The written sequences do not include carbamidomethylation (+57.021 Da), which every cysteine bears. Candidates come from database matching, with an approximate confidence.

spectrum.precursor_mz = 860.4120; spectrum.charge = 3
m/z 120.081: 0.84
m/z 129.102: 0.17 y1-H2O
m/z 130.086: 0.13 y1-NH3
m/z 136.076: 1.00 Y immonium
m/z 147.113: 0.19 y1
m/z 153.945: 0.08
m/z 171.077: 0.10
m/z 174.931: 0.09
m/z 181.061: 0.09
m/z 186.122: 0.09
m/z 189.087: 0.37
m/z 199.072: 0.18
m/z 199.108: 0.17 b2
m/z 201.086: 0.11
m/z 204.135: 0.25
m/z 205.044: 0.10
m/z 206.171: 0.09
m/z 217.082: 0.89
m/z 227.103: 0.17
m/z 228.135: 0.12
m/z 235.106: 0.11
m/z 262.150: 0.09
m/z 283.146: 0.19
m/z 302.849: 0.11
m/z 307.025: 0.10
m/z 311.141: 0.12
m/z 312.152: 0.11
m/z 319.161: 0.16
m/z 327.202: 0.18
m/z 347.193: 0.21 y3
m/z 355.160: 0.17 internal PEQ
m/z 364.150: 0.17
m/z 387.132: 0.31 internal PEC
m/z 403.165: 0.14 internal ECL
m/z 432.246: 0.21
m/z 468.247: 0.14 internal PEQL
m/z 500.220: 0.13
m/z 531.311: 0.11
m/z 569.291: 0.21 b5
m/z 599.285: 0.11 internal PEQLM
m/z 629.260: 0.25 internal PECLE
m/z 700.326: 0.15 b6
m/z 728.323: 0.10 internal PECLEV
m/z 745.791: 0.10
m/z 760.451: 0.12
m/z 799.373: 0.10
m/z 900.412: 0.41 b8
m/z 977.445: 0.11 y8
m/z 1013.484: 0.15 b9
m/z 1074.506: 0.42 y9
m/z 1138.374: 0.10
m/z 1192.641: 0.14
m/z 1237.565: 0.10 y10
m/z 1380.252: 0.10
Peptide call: TPEQLMAEIESLYPECLEVAEK
Chance of being right: 0.90
Modifications: only the fixed ones
Formula: C112H179N25O40S2
Monoisotopic mass: 2578.2183 Da
Bonds covered: 10 of 21
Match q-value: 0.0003
Species: Proteus mirabilis
Measured neutral mass: 2578.214 Da
Probable co-eluting peptide: SEFYADFVNLVIDGK, 2+, precursor 858.93. Ions: 204.135: y2; 217.082: b2; 319.161: y3; 364.150: b3; 432.246: y4; 531.311: y5

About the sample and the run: Species listed for the study: Candida albicans and Proteus mirabilis HI4320. Conditions of this sample: strain: HI4320; medium: KBM cell culture medium; treatment: none (unconditioned medium); time: 5 h. Cleaved with trypsin. These spectra were measured on Q Exactive HF.